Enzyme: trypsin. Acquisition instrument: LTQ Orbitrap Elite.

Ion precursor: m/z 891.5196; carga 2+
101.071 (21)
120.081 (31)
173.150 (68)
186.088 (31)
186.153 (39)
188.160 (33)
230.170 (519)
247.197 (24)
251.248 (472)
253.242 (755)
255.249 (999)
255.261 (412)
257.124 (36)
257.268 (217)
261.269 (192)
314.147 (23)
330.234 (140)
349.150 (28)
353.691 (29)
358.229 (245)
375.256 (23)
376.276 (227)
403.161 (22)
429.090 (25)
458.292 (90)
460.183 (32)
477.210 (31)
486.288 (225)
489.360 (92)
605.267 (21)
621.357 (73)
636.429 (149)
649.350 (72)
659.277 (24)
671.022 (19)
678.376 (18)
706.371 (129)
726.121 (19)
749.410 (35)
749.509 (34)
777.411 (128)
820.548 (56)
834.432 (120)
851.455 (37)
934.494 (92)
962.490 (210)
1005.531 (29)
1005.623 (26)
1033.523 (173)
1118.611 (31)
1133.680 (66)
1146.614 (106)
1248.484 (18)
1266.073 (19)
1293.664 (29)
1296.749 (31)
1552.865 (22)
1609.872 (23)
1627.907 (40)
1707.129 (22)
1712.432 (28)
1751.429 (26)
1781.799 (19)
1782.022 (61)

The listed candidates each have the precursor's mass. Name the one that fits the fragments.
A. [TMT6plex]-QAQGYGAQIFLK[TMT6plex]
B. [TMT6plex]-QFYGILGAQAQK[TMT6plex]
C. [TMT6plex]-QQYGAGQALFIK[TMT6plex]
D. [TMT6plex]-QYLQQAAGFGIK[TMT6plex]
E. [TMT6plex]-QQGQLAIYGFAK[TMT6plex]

Choose C, [TMT6plex]-QQYGAGQALFIK[TMT6plex].

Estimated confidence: very strong
Ion assignments: 230.170 cleaved tag | 358.229 b1 | 376.276 y1 | 486.288 b2 | 962.490 b7 | 1033.523 b8 | 636.429 y3 | 330.234 a1 | 706.371 b4 | 777.411 b5 | 834.432 b6 | 1146.614 b9 | 489.360 y2 | 934.494 a7 | 458.292 a2 | 621.357 a3 | 649.350 b3 | 1133.680 y9 | 1782.022 precursor | 820.548 y5 | 257.124 AGQ internal | 749.410 a5 | 749.509 y4 | 120.081 imm(F) | 1118.611 a9 | 1296.749 y10 | 186.088 GAG internal | 1005.531 a8 | 1293.664 b10 | 349.150 QYG internal | 1005.623 y7 | 314.147 GAGQ internal | 101.071 imm(Q) | 678.376 a4